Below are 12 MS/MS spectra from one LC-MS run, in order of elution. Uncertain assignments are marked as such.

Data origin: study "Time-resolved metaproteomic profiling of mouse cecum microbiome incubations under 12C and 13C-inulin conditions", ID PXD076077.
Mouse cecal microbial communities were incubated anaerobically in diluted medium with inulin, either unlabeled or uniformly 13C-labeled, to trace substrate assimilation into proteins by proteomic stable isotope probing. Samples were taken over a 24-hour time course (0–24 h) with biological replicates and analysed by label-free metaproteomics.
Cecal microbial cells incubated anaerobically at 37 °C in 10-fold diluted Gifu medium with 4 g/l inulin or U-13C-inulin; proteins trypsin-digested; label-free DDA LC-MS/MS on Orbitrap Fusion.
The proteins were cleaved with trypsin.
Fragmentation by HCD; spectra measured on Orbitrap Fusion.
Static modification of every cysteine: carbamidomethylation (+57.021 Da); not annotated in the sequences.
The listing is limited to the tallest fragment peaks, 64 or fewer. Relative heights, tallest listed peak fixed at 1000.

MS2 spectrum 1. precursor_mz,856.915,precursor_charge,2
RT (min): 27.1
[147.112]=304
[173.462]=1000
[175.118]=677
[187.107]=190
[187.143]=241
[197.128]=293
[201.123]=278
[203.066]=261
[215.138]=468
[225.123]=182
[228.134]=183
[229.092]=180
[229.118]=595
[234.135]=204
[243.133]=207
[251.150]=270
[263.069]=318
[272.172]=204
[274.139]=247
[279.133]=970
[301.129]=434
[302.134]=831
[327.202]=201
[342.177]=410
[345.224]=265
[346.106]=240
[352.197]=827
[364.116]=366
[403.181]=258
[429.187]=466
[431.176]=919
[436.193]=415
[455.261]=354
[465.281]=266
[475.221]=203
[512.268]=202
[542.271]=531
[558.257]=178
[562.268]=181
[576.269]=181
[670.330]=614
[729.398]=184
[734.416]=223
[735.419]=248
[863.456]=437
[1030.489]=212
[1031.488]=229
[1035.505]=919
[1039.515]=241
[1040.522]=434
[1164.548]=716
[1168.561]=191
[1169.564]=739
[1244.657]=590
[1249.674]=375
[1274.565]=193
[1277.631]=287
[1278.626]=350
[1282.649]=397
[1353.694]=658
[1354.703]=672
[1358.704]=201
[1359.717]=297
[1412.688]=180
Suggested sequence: VESDLKGPEVDIEGPE (45%)
Assigned peaks:
- 302.134: y3
- 229.118: b2
- 431.176: b4
- 1169.564: b11
- 1282.649: b12
- 201.123: a2
- 403.181: a4

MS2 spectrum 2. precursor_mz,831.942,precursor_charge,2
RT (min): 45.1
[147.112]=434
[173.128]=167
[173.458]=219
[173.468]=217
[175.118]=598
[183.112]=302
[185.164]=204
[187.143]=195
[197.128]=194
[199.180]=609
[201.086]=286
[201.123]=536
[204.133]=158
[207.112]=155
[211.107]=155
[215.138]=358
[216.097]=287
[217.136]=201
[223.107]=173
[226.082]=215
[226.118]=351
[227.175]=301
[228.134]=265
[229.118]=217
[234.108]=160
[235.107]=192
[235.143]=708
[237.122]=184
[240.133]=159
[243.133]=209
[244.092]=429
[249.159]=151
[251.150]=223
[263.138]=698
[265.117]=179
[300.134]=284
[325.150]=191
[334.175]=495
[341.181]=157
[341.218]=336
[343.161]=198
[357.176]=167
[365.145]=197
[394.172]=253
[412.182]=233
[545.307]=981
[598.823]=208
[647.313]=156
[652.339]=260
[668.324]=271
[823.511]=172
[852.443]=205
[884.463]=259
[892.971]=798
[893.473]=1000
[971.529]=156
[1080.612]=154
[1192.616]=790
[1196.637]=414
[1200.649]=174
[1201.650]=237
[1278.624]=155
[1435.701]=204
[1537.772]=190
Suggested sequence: IINEPTAAALSYGVDK via the M+1 peak (70%)
Assigned peaks:
- 147.112: y1
- 668.324: y6
- 852.443: y8
- 1192.616: y12
- 1435.701: y14
- 227.175: b2
- 341.218: b3
- 199.180: a2

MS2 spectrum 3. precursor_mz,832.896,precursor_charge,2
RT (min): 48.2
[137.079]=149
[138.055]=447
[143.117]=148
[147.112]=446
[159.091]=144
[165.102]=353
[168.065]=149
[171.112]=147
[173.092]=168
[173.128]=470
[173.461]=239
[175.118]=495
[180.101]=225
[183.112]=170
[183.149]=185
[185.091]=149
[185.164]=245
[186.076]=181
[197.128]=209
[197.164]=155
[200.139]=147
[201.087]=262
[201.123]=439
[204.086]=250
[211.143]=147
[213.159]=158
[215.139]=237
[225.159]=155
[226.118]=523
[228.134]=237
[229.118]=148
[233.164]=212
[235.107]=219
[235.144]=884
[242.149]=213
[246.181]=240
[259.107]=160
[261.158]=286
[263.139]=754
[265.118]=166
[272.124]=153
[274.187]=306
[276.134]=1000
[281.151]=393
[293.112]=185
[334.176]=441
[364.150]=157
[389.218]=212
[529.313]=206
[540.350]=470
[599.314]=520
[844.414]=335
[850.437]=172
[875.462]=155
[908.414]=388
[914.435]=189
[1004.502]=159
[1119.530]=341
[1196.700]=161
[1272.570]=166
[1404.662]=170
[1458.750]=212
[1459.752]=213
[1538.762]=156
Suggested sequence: LM[Oxidation]DAVDEYIPTPER (90%)
Molecular formula: C72H113N17O26S; Explained intensity: 12%; Residues the ladder does not order: L1-M2, D3-V5, Y8-I9, P10-E13
Assigned peaks:
- 175.118: y1
- 599.314: y5
- 875.462: y7
- 1004.502: y8
- 1119.530: y9
- 1404.662: y12
- 197.128: b2-CH4SO

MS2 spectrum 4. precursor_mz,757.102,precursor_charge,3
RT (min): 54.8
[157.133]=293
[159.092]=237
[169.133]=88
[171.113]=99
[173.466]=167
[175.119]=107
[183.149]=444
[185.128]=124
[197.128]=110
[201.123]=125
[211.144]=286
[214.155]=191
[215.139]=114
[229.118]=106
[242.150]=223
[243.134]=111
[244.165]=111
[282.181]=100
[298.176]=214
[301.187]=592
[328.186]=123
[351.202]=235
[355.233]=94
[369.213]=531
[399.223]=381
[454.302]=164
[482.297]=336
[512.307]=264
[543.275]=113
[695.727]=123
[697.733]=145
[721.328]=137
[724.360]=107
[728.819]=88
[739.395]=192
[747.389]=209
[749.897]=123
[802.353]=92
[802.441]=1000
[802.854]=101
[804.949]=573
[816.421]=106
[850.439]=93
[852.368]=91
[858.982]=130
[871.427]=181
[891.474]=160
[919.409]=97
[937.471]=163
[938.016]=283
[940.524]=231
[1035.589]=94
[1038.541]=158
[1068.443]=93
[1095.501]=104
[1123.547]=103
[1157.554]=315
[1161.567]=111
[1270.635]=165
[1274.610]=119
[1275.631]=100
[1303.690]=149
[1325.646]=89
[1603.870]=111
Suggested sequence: ALPLSAIPAGTEIHNIELKPGK (90%)
Molecular formula: C103H173N27O30; Explained intensity: 34%; Residues the ladder does not order: A1-L2, P8-I13, H14-K19, P20-K22
Assigned peaks:
- 301.187: y3
- 1035.589: y9
- 1603.870: y15
- 802.441: y15^2+
- 858.982: y16^2+
- 938.016: y18^2+
- 695.727: y20^3+
- 185.128: b2
- 282.181: b3
- 482.297: b5
- 157.133: a2
- 454.302: a5
- 298.176: internal PLS
- 369.213: internal PLSA

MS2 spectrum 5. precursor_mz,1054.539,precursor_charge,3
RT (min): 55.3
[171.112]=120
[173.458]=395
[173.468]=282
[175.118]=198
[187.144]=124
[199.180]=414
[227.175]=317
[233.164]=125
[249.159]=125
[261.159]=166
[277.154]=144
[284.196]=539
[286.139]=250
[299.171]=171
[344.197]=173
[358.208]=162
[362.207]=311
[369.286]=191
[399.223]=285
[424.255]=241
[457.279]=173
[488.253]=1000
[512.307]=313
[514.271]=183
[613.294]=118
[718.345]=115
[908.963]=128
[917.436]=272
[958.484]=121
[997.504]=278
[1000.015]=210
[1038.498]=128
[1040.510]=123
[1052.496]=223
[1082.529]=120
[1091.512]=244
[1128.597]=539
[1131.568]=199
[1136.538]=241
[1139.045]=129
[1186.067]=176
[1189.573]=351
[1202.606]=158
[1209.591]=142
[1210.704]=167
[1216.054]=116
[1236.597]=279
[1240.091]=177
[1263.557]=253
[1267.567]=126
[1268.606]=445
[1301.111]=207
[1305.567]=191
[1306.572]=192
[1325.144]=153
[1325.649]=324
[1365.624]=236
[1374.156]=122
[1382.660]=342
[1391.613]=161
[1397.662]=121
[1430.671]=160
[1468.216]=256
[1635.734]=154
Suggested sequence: IIGIDLGTTNSCVAVM[Oxidation]EGGKPTVIANTEGAR via the M+1 peak (90%)
Molecular formula: C132H226N38O47S2; Explained intensity: 36%; Residues the ladder does not order: N10-V13, A14-K20, P21-I24, A25-A30
Assigned peaks:
- 175.118: y1
- 718.345: y7
- 1128.597: y11
- 908.963: y18^2+
- 1139.045: y22^2+
- 1189.573: y23^2+
- 1240.091: y24^2+
- 1268.606: y25^2+
- 1325.144: y26^2+
- 1382.660: y27^2+
- 227.175: b2
- 284.196: b3
- 512.307: b5
- 1374.156: y27-NH3^2+
- 199.180: a2
- 286.139: internal GID
- 299.171: internal IAN
- 399.223: internal IGID
- 1325.649: y26^2+ 13C

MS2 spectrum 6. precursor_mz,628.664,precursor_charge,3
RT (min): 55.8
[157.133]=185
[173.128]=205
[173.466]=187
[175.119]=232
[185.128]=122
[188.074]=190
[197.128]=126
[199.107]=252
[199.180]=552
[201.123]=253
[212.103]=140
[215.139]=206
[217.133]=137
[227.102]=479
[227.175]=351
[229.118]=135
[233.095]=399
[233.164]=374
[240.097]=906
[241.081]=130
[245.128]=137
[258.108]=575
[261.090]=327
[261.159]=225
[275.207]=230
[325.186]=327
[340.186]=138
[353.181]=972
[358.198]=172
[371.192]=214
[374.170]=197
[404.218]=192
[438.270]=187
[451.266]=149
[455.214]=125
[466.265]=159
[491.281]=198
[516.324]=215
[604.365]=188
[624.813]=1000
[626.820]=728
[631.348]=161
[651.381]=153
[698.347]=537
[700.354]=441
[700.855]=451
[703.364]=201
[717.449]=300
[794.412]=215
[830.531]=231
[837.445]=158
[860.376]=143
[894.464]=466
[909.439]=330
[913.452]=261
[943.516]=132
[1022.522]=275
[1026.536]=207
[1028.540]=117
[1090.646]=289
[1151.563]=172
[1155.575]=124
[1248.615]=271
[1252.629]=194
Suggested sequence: MEAVMDNPYILITDKK via the M+3 peak (80%)
Assigned peaks:
- 275.207: y2
- 491.281: y4
- 604.365: y5
- 717.449: y6
- 830.531: y7
- 1090.646: y9
- 261.090: b2
- 233.095: a2

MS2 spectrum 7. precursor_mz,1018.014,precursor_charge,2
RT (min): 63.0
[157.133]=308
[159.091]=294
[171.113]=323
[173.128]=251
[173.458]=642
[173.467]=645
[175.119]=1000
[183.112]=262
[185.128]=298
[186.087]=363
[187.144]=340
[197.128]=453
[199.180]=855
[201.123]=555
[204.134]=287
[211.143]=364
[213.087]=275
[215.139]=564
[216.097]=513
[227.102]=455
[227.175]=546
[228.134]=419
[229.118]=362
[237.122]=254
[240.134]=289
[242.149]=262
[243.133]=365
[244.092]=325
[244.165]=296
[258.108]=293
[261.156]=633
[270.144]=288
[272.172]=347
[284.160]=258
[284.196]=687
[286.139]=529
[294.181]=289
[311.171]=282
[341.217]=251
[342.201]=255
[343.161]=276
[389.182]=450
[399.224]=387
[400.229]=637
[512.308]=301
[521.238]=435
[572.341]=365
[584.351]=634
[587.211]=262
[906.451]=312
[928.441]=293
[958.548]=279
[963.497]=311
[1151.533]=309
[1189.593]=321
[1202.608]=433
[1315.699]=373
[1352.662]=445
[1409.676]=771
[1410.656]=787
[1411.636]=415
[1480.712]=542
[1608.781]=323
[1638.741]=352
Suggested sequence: IIGIDLGTTNSCVAVMEGGK (90%)
Molecular formula: C85H147N23O30S2; Explained intensity: 16%; Residues the ladder does not order: L6-V15, M16-E17, G19-K20
Assigned peaks:
- 204.134: y2
- 261.156: y3
- 521.238: y5
- 1638.741: y16
- 227.175: b2
- 284.196: b3
- 512.308: b5
- 199.180: a2

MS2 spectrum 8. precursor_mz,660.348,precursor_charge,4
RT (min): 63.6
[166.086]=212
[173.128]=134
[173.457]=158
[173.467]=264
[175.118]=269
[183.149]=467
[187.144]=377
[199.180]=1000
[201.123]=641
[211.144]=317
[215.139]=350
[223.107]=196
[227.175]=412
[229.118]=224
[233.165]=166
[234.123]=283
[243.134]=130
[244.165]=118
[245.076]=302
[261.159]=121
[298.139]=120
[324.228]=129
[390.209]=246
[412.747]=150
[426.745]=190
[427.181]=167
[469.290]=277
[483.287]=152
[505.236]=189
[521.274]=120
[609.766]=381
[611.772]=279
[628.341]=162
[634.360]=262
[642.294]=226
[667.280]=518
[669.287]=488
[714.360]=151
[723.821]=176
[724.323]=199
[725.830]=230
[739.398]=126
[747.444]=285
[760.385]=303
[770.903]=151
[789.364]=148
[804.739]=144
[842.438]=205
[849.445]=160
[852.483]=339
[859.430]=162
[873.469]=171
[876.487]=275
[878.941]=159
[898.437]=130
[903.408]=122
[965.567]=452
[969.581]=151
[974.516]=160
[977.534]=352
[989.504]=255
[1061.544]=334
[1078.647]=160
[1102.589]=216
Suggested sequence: LLPLLDKGDILIDGGNSNFHDTNR via the M+1 peak (99%)
Molecular formula: C115H185N33O38; Explained intensity: 30%; Residues the ladder does not order: L4-D9, G14-S17, T22-N23
Assigned peaks:
- 175.118: y1
- 390.209: y3
- 505.236: y4
- 642.294: y5
- 789.364: y6
- 903.408: y7
- 609.766: y11^2+
- 667.280: y12^2+
- 723.821: y13^2+
- 227.175: b2
- 324.228: b3
- 965.567: b9
- 483.287: b9^2+
- 1078.647: b10
- 199.180: a2
- 724.323: y13^2+ 13C

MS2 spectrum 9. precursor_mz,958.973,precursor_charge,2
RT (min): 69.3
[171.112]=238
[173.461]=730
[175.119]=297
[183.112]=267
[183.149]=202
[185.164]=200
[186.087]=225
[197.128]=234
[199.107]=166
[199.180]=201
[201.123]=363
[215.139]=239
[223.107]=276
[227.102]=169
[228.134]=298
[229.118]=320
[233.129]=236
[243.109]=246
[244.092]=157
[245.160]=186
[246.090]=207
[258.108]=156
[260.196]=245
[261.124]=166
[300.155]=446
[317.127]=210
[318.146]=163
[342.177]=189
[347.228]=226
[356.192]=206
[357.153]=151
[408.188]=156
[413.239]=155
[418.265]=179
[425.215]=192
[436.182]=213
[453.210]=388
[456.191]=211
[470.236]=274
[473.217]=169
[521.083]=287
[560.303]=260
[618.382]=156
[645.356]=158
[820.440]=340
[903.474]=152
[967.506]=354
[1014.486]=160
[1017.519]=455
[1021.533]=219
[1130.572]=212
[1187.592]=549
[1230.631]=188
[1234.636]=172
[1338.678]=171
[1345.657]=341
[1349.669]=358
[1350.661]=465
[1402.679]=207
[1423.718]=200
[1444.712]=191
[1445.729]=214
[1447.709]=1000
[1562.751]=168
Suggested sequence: GVMNAVN[Deamidated]NVNTEINDALK (90%)
Molecular formula: C79H133N23O30S; Explained intensity: 12%; Residues the ladder does not order: G1-A5, N8-V9, T11-I13, N14-A16, L17-K18
Assigned peaks:
- 260.196: y2
- 560.303: y5
- 903.474: y8
- 1017.519: y9
- 1230.631: y11
- 1345.657: y12
- 473.217: b5
- 456.191: b5-NH3

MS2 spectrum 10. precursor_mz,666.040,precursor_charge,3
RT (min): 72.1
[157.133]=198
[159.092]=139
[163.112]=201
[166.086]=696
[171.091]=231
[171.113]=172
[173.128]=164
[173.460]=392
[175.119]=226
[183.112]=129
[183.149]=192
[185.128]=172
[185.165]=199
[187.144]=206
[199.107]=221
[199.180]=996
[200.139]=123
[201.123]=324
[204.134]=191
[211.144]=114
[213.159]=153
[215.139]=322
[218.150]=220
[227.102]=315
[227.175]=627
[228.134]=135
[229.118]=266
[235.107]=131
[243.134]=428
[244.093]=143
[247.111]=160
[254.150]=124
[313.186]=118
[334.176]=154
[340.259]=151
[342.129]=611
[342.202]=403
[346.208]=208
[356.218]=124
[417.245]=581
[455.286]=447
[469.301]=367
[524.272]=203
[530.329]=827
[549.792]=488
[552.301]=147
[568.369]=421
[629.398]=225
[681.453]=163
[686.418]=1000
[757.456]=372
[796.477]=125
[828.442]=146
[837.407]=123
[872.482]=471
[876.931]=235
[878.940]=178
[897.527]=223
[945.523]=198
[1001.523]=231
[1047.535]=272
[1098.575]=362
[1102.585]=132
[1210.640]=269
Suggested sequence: IIIEVLDTPEDAGVLAQAK via the M+1 peak (99%)
Molecular formula: C89H151N21O30; Explained intensity: 71%; Residues the ladder does not order: A18-K19
Assigned peaks:
- 218.150: y2
- 346.208: y3
- 417.245: y4
- 530.329: y5
- 629.398: y6
- 686.418: y7
- 757.456: y8
- 872.482: y9
- 1001.523: y10
- 1098.575: y11
- 549.792: y11^2+
- 227.175: b2
- 340.259: b3
- 469.301: b4
- 568.369: b5
- 681.453: b6
- 796.477: b7
- 897.527: b8
- 200.139: y2-H2O
- 201.123: y2-NH3
- 199.180: a2
- 157.133: internal LA-CO
- 171.113: internal TP-CO
- 185.128: internal LA
- 185.165: internal VL-CO
- 199.107: internal TP
- 213.159: internal VL
- 215.139: internal IE-CO
- 227.102: internal PE
- 228.134: internal AGV
- 229.118: internal EV
- 243.134: internal IE
- 244.093: internal DAG
- 313.186: internal LAQ
- 342.129: internal PED
- 342.202: internal IEV
- 356.218: internal IIE
- 455.286: internal IIEV

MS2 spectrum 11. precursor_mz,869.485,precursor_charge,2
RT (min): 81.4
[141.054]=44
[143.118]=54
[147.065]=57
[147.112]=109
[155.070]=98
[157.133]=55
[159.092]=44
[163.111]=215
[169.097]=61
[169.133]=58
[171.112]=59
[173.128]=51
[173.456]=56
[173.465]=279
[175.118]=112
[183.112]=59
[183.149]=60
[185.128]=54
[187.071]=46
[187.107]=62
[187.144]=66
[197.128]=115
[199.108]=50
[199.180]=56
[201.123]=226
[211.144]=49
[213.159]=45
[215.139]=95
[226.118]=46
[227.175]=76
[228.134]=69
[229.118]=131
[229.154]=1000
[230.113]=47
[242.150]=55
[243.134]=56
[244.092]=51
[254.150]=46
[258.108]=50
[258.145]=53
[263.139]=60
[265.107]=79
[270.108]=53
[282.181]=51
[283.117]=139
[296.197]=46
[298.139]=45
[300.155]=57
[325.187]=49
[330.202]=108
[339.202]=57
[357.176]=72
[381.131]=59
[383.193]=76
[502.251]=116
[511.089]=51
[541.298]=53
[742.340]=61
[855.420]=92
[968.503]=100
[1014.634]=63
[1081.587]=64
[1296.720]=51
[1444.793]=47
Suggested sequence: LAGDAGAGEILLLDVTPL (99%)
Molecular formula: C78H132N18O26; Explained intensity: 33%; Residues the ladder does not order: L1-A2, A5-E9, L13-V15, P17-L18
Assigned peaks:
- 229.154: y2
- 330.202: y3
- 185.128: b2
- 242.150: b3
- 357.176: b4
- 742.340: b9
- 855.420: b10
- 968.503: b11
- 1081.587: b12
- 211.144: y2-H2O
- 157.133: a2
- 244.092: internal AGD
- 258.108: internal AGE
- 300.155: internal GEI

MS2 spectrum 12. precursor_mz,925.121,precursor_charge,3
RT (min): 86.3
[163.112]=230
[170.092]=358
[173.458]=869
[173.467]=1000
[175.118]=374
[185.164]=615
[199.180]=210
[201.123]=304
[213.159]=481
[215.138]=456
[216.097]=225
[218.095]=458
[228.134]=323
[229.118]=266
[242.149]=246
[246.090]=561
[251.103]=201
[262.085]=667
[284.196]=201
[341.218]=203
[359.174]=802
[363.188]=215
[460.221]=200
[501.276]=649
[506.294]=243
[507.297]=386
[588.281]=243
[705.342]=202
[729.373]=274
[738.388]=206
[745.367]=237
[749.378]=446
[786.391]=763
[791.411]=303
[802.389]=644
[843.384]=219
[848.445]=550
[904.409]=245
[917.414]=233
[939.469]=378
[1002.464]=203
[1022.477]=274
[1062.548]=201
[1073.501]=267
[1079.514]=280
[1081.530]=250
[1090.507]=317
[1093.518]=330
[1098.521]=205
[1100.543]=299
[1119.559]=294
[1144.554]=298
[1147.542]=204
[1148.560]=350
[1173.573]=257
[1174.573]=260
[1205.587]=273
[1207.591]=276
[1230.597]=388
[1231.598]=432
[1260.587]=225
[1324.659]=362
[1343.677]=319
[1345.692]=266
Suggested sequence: NMITGAAQMDGAILLVSAPDGPM[Oxidation]PQTR via the M+2 peak (65%); else NMITGAAQ[Deamidated]MDGAILLVSAPDGPM[Oxidation]PQTR via the M+1 peak (15%); else NMITGAAQM[Oxidation]DGAILLVSAPDGPMPQTR via the M+2 peak (10%)
Assigned peaks for the first candidate:
- 175.118: y1
- 501.276: y4
- 745.367: y6
- 802.389: y7
- 917.414: y8
- 246.090: b2
- 359.174: b3
- 460.221: b4
- 588.281: b6
- 738.388: y7-CH4SO
- 1119.559: y22-NH3^2+
- 218.095: a2
- 242.149: internal GAI